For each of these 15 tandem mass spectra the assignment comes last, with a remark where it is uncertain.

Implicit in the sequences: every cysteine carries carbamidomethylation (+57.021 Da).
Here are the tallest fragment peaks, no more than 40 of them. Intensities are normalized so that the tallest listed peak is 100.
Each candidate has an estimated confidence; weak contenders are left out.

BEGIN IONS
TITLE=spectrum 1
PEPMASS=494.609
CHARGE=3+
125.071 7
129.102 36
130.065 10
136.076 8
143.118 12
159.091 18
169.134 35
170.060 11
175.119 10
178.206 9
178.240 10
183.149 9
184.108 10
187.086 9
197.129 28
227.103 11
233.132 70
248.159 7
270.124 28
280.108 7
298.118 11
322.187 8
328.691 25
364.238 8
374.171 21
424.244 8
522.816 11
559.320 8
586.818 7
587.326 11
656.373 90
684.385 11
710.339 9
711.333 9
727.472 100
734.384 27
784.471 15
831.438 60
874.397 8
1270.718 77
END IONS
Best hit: NPPEFLKPGDVIR [99%]
Residues the ladder does not order: P3-E4, F5-L6, G9-I12
Marked peaks:
mz,ion
175.119,y1 +R
559.320,y5
656.373,y6 +P
328.691,y6(2+)
784.471,y7 +K
522.816,y9(2+) +FL
1270.718,y11 +PE
424.244,y11(3+)
684.385,y12(2+) +P
184.108,a2
374.171,internal PEF

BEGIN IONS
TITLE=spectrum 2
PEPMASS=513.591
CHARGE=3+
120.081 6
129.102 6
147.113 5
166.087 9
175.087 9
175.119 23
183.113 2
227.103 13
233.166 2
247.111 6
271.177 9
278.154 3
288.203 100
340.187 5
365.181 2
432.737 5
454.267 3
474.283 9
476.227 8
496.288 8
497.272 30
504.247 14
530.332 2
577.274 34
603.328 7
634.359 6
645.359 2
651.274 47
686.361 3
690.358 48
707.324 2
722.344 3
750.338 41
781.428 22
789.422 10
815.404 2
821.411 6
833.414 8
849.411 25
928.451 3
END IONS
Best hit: YRTDDVVITWRD [90%]
Residues the ladder does not order: Y1-D5, W10-D12
Marked peaks:
mz,ion
476.227,y3 +WRD
577.274,y4 +T
690.358,y5 +I
789.422,y6 +V
651.274,b5
750.338,b6 +V
849.411,b7 +V
722.344,a6
821.411,a7

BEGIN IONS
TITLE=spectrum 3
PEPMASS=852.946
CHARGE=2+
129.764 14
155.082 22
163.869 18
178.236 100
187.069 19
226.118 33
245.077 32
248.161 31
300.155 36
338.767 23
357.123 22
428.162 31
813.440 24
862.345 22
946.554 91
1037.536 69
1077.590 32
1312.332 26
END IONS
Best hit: LADEAQMGGLSSLLATK [90%]
Residues the ladder does not order: L1-D3, E4-Q6, G8-A15, T16-K17
Marked peaks:
mz,ion
248.161,y2 +TK
946.554,y10
1077.590,y11 +M
300.155,b3 +LAD

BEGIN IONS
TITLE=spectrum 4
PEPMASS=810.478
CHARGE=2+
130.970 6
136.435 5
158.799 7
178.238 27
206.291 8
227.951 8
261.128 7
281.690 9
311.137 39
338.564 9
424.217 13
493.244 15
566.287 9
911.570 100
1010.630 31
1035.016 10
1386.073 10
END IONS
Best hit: (-17.03)-QAQISVVPSAAALIIR [45%]; alternatively (-17.03)-QAQISVVPSAAALLIR [45%]
The I/L forms fit the peaks equally well.
Marked peaks (top candidate):
mz,ion
911.570,y9
1010.630,y10 +V
311.137,b3 +(-17.03)-QAQ
424.217,b4 +I
493.244,b5-18

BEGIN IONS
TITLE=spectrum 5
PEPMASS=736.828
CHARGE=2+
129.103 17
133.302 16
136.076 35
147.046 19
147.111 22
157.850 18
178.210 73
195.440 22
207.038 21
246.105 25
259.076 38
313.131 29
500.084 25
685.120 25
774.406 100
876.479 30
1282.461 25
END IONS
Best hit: (-17.03)-QM(+15.99)YNYGNSLQQK [90%]
Residues the ladder does not order: Q1-M2, Y3-Y5, G6-Q11
Marked peaks:
mz,ion
147.111,y1 +K
774.406,y7
259.076,b2 +(-17.03)-QM(+15.99)
129.103,y1-18
136.076,imm(Y)

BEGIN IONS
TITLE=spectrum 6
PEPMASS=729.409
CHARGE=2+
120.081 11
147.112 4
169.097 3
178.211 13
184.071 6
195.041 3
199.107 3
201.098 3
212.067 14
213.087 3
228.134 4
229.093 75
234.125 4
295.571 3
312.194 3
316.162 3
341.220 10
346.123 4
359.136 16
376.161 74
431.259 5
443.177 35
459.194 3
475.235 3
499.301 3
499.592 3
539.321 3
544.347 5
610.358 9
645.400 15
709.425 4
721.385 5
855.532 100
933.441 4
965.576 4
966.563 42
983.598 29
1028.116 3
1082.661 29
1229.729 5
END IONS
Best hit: NNFVQPITLNAVK [99%]
Residues the ladder does not order: P6-I7, N10-V12
Marked peaks:
mz,ion
147.112,y1 +K
431.259,y4 +NAV
544.347,y5 +L
645.400,y6 +T
855.532,y8 +PI
983.598,y9 +Q
1082.661,y10 +V
1229.729,y11 +F
229.093,b2 +NN
376.161,b3 +F
475.235,b4 +V
965.576,y9-18
966.563,y9-17
212.067,b2-17
359.136,b3-17
201.098,a2
228.134,internal VQ
312.194,internal PIT
539.321,internal PITLN
610.358,internal PITLNA
120.081,imm(F)

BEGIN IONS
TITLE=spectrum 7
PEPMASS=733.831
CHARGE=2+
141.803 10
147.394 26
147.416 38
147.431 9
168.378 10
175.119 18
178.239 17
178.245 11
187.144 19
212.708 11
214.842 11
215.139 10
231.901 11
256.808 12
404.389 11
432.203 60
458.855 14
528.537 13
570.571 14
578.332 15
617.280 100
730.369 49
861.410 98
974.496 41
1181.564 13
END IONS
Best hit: SASSCLMLGQPCR [99%]
Residues the ladder does not order: S1-C5, G9-Q10, P11-C12
Marked peaks:
mz,ion
175.119,y1 +R
432.203,y3 +PC
617.280,y5 +GQ
730.369,y6 +L
861.410,y7 +M
974.496,y8 +L

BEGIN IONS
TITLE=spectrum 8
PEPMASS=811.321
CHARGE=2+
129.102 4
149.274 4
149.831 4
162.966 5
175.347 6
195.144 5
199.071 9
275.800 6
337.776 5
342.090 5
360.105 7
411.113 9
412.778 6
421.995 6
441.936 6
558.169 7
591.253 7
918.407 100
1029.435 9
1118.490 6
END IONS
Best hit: EDDSEQPTEGEEEK [60%]
Marked peaks:
mz,ion
591.253,y5
918.407,y8 +PTE
360.105,b3 +EDD
129.102,y1-18
1029.435,y9-17
342.090,b3-18
558.169,b5-18

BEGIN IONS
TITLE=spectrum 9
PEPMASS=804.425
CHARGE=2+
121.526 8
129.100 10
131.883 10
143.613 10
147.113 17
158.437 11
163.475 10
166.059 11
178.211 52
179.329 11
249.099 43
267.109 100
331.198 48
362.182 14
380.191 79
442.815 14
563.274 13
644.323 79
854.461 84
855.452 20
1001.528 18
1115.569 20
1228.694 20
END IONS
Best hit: EHLLNFPLPDTPSK [99%]
Residues the ladder does not order: E1-H2, P7-L8, P9-T11, P12-S13
Marked peaks:
mz,ion
147.113,y1 +K
331.198,y3 +PS
644.323,y6 +PDT
854.461,y8 +PL
1001.528,y9 +F
1115.569,y10 +N
267.109,b2 +EH
380.191,b3 +L
249.099,b2-18
362.182,b3-18

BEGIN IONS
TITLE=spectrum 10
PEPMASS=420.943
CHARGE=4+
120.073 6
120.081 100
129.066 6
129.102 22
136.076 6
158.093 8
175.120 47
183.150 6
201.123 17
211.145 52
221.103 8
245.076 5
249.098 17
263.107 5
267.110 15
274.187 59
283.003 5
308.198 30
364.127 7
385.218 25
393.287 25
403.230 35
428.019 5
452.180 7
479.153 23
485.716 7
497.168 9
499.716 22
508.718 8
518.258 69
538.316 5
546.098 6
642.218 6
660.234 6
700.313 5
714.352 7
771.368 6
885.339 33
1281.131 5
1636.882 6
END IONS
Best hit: EHDDYKDLFDEVR [99%]
Residues the ladder does not order: E1-H2, K6-D7
Marked peaks:
mz,ion
175.120,y1 +R
274.187,y2 +V
403.230,y3 +E
518.258,y4 +D
267.110,b2 +EH
497.168,b4 +DD
660.234,b5 +Y
452.180,b7(2+) +KD
508.718,b8(2+) +L
158.093,y1-17
385.218,y3-18
249.098,b2-18
364.127,b3-18
479.153,b4-18
642.218,b5-18
885.339,b7-18
499.716,b8-18(2+)
245.076,internal DE
120.081,imm(F)
136.076,imm(Y)

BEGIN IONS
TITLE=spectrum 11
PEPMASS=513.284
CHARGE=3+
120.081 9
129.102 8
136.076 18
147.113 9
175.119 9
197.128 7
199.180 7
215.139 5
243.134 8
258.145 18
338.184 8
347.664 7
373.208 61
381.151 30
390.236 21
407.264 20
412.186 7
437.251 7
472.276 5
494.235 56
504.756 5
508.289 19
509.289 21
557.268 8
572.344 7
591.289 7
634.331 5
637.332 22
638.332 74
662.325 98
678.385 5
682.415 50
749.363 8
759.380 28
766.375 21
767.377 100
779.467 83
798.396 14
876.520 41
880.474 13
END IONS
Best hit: DQHLPAPPPLVPEK [99%]
Residues the ladder does not order: D1-H3, P9-L10, P12-E13
Marked peaks:
mz,ion
147.113,y1 +K
373.208,y3 +PE
472.276,y4 +V
682.415,y6 +PL
779.467,y7 +P
390.236,y7(2+)
876.520,y8 +P
381.151,b3 +DQH
494.235,b4 +L
591.289,b5 +P
662.325,b6 +A
759.380,b7 +P
129.102,y1-18
258.145,y2-18
634.331,a6
197.128,internal VP
407.264,internal PPLV

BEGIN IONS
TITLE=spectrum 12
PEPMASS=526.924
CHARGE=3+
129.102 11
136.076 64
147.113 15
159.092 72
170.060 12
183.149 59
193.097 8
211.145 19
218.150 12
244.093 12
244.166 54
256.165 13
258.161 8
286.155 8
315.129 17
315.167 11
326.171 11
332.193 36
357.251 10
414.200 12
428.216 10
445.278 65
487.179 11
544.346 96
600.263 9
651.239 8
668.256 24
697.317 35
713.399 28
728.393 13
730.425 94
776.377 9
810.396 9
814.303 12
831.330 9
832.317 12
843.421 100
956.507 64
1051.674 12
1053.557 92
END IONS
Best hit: NGPSGSEGYWVINAK [90%]
Residues the ladder does not order: N1-Y9
Marked peaks:
mz,ion
147.113,y1 +K
218.150,y2 +A
332.193,y3 +N
445.278,y4 +I
544.346,y5 +V
730.425,y6 +W
129.102,y1-18
315.167,y3-17
713.399,y6-17
831.330,b9-18
832.317,b9-17
258.161,internal WV-28
286.155,internal WV
136.076,imm(Y)
159.092,imm(W)

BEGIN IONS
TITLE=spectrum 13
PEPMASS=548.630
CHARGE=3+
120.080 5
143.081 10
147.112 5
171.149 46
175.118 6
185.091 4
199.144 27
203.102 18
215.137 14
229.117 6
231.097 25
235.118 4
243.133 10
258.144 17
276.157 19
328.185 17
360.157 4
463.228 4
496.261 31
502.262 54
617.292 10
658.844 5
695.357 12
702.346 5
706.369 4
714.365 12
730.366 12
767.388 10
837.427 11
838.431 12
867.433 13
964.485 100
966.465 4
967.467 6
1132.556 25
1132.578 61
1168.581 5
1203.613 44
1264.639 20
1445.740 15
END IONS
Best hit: VVEIAPAPHLDPETR [99%]
Residues the ladder does not order: P6-A7, P12-T14
Marked peaks:
mz,ion
175.118,y1 +R
502.262,y4 +PET
617.292,y5 +D
730.366,y6 +L
867.433,y7 +H
964.485,y8 +P
1132.578,y10 +PA
1203.613,y11 +A
658.844,y12(2+) +I
1445.740,y13 +E
199.144,b2 +VV
328.185,b3 +E
714.365,y13-18(2+)
171.149,a2
203.102,internal ET-28
215.137,internal EI-28
229.117,internal VE
231.097,internal ET
235.118,internal PH
243.133,internal EI
463.228,internal PHLD

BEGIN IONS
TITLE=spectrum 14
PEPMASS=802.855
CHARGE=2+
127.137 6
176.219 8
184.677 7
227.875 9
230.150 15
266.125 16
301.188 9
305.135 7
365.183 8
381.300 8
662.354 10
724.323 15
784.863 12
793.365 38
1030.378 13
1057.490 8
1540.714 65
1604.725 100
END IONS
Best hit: HQM(+15.99)AQSEDSPIAM(+15.99)K [90%]
Residues the ladder does not order: H1-Q2, M3-D8, P10-I11, A12-K14
Marked peaks:
mz,ion
365.183,y3 +AM(+15.99)K
662.354,y6 +SPI
266.125,b2 +HQ
1030.378,b9
230.150,y2-64
301.188,y3-64

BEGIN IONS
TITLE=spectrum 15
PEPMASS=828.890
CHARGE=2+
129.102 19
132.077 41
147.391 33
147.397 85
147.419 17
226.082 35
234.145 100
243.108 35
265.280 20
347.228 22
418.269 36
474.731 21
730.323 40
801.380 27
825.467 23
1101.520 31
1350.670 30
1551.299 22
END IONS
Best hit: NQGQQEM(+15.99)YMLAISK [85%]; alternatively NQGQQEMYM(+15.99)LAISK [5%]
Too few site-determining ions to place the modification firmly.
Residues the ladder does not order: N1-Q2, G3-Q5, E6-M7, Y8-L10, S13-K14
Marked peaks (top candidate):
mz,ion
234.145,y2 +SK
347.228,y3 +I
418.269,y4 +A
825.467,y7 +YML
1101.520,y9 +EM(+15.99)
243.108,b2 +NQ
129.102,y1-18
1350.670,y12-64
226.082,b2-17

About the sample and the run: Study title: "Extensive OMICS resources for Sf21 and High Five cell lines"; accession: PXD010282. The study's record names Spodoptera frugiperda and Trichoplusia ni. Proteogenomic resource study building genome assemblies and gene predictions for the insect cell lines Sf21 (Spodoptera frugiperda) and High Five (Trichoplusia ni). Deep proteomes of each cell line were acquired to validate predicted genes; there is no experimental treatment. Peptides were generated by digestion with trypsin. Processing: isotope clusters collapsed and converted to charge 1; other peaks left as measured.